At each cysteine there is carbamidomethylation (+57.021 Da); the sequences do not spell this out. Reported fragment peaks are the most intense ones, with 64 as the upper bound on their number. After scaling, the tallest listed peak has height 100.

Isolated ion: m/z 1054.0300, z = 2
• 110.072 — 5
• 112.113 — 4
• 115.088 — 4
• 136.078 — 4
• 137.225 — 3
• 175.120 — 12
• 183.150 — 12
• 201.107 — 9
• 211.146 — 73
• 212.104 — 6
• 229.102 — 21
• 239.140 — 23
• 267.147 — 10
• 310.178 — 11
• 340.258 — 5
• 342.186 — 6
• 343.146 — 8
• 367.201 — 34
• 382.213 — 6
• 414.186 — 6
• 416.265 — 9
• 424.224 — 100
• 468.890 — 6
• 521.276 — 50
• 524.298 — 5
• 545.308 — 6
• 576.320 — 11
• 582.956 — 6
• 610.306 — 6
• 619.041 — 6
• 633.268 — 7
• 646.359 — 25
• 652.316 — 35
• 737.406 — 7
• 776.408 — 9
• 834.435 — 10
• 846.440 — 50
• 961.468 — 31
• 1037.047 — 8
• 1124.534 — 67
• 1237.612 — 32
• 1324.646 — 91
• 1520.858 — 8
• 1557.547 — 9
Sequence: (ac)-TLAGGPMISIYDAETEQLR (confidence 0.99)
Formula: C91H147N23O32S; Calculated mass: 2106.0303 Da; Intensity explained: 74%; Bonds covered: 9 of 18; Source protein: Protein N-terminal asparagine amidohydrolase (NTAN1, Q96AB6); Neutral mass: 2106.045 Da
Ions assigned:
• 110.072 — 5 none
• 112.113 — 4 none
• 115.088 — 4 none
• 136.078 — 4 immonium Y
• 137.225 — 3 none
• 175.120 — 12 y1+
• 183.150 — 12 none
• 201.107 — 9 internal-PM-CO
• 211.146 — 73 none
• 212.104 — 6 internal-GGP
• 229.102 — 21 internal-PM
• 239.140 — 23 b2-H2O+
• 267.147 — 10 none
• 310.178 — 11 b3-H2O+
• 340.258 — 5 none
• 342.186 — 6 internal-PMI
• 343.146 — 8 internal-GGPM
• 367.201 — 34 b4-H2O+
• 382.213 — 6 none
• 414.186 — 6 none
• 416.265 — 9 y3+
• 424.224 — 100 b5-H2O+
• 468.890 — 6 none
• 521.276 — 50 b6-H2O+
• 524.298 — 5 none
• 545.308 — 6 y4+
• 576.320 — 11 none
• 582.956 — 6 none
• 610.306 — 6 y10-H2O++
• 619.041 — 6 none
• 633.268 — 7 none
• 646.359 — 25 y5+
• 652.316 — 35 b7-H2O+
• 737.406 — 7 none
• 776.408 — 9 none
• 834.435 — 10 none
• 846.440 — 50 y7+
• 961.468 — 31 y8+
• 1037.047 — 8 none
• 1124.534 — 67 y9+
• 1237.612 — 32 y10+
• 1324.646 — 91 y11+
• 1520.858 — 8 none
• 1557.547 — 9 none

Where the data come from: Species of origin: Homo sapiens. Proteolytic enzyme: trypsin. These are HCD spectra.